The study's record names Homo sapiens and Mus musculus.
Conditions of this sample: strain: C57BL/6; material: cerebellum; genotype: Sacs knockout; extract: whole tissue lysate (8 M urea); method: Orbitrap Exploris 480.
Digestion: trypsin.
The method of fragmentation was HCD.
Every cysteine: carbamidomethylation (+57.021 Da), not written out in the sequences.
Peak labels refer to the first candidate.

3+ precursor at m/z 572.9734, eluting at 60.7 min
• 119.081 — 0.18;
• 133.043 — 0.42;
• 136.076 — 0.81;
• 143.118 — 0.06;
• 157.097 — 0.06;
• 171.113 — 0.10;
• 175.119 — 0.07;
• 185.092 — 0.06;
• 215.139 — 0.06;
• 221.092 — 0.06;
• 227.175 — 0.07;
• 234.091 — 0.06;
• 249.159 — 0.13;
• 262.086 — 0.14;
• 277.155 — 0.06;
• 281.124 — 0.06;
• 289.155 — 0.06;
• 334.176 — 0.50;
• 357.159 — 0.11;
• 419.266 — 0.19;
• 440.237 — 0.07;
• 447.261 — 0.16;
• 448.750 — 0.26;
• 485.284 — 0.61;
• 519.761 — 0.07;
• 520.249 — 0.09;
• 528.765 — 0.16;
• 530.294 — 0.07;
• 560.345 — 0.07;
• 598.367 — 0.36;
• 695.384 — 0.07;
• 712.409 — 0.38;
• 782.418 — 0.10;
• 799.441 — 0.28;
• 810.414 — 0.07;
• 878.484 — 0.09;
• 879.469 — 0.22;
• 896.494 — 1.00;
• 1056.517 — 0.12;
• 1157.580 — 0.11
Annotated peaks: 896.494: y9, 136.076: imm. Y, 485.284: y5, 334.176: b3, 133.043: imm. C(cam), 712.409: y7, 598.367: y6, 799.441: y8, 448.750: y9++, 879.469: y9-NH3, 419.266: a4, 528.765: y10++, 447.261: b4, 262.086: internal TC, 249.159: internal YI-CO, 1056.517: y10, 1157.580: y11, 171.113: b2, 782.418: y8-NH3, 878.484: y9-H2O, 520.249: y10-NH3++, 440.237: y9-NH3++, 519.761: y10-H2O++, 695.384: y7-NH3, 175.119: y1, 227.175: internal IL, 560.345: b5, 143.118: a2, 234.091: internal TC-CO, 215.139: internal LT, 157.097: internal PS-CO, 221.092: internal GY, 277.155: internal YI, 185.092: internal PS
Sequence: LGYILTCPSNLGT[Dehydrated]GLR [fairly confident, 85%]
PTMs: dehydration on T13